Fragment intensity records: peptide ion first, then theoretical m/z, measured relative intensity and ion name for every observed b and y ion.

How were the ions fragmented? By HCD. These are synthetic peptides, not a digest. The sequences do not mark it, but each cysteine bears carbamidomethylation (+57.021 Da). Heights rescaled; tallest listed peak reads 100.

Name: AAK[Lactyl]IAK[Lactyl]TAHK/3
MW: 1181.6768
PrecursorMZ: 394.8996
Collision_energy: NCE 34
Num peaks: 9
143.081 23 b2
147.113 63 y1
284.172 66 y2
343.198 91 b3
355.209 43 y3
456.257 54 y4
656.373 53 y5
727.410 100 y6
840.494 54 y7

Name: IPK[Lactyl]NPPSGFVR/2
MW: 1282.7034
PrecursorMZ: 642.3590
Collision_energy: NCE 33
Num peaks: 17
175.119 43 y1
211.144 6 b2
274.187 3 y2
331.685 2 y6(2+)
380.211 14 y7(2+)
411.260 18 b3
478.277 1 y4
525.303 15 b4
537.291 1 y9(2+)
565.309 3 y5
585.817 50 y10(2+)
662.362 16 y6
759.415 100 y7
863.462 16 b8
873.458 57 y8
1073.574 28 y9
1170.627 8 y10

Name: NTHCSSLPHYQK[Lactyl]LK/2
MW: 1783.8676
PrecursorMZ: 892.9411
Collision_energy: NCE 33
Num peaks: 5
147.113 26 y1
353.157 49 b3
460.313 29 y3
985.547 100 y7
1272.695 28 y10

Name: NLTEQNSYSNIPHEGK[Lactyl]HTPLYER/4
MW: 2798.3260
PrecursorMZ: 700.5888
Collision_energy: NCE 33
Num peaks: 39
175.119 12 y1
228.134 27 b2
304.162 3 y2
329.182 7 b3
339.184 3 y5(2+)
389.708 2 y6(2+)
458.225 2 b4
458.238 2 y7(2+)
467.225 5 y3
512.592 4 y12(3+)
580.309 2 y4
586.283 1 b5
586.807 2 y9(2+)
617.311 1 y15(3+)
651.328 3 y10(2+)
671.666 2 y16(3+)
677.362 44 y5
700.326 1 b6
700.676 1 y17(3+)
719.857 15 y11(2+)
768.384 100 y12(2+)
778.409 12 y6
787.358 1 b7
824.926 8 y13(2+)
881.947 7 y14(2+)
915.468 11 y7
925.463 24 y15(2+)
1006.995 13 y16(2+)
1037.453 1 b9
1050.511 11 y17(2+)
1107.532 12 y18(2+)
1115.584 2 y8
1151.496 1 b10
1171.562 2 y19(2+)
1172.606 13 y9
1301.648 10 y10
1361.633 2 b12
1438.707 4 y11
1535.760 20 y12

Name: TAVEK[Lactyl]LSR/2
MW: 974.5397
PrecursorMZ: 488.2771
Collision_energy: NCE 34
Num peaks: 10
173.092 8 b2
175.119 55 y1
262.151 19 y2
272.160 4 b3
301.163 2 b5(2+)
375.235 35 y3
401.203 6 b4
575.351 100 y4
601.319 2 b5
704.394 2 y5

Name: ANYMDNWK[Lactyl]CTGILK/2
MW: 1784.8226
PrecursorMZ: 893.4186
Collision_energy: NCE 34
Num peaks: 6
147.113 100 y1
186.087 77 b2
260.197 33 y2
373.281 13 y3
531.350 17 y5
891.497 20 y7

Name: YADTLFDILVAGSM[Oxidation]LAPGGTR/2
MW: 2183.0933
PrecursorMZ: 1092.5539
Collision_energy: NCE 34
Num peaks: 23
175.119 24 y1
235.108 10 b2
276.167 4 y2
333.188 2 y3
350.135 22 b3
451.182 15 b4
487.262 100 y5
558.299 18 y6
564.266 8 b5
671.383 11 y7
711.335 5 b6
818.419 6 y8
826.362 14 b7
905.451 6 y9
939.446 8 b8
962.472 26 y10
1033.510 45 y11
1052.530 5 b9
1132.578 27 y12
1245.662 27 y13
1358.746 6 y14
1473.773 9 y15
1620.841 12 y16

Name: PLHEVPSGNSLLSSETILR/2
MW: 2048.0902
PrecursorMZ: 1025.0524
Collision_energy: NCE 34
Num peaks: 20
175.119 12 y1
288.203 4 y2
348.203 16 b3
477.246 41 b4
502.335 4 y4
576.314 26 b5
631.377 1 y5
718.409 1 y6
737.399 2 y14(2+)
805.441 5 y7
918.525 3 y8
919.984 5 y17(2+)
1031.609 2 y9
1118.642 2 y10
1232.684 3 y11
1289.706 4 y12
1376.738 6 y13
1473.791 100 y14
1572.859 12 y15
1701.902 6 y16

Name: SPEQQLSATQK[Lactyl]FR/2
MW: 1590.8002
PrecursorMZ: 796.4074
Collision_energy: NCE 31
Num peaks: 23
175.119 22 y1
185.092 35 b2
314.135 32 b3
322.187 16 y2
442.193 34 b4
522.303 14 y3
570.252 24 b5
639.844 2 y10(2+)
650.362 19 y4
683.336 9 b6
709.352 7 b12(2+)
751.410 26 y5
752.891 7 y12(2+)
770.368 7 b7
822.447 36 y6
841.405 9 b8
909.479 100 y7
942.453 1 b9
1022.563 55 y8
1150.621 43 y9
1270.627 1 b11
1278.680 15 y10
1407.723 15 y11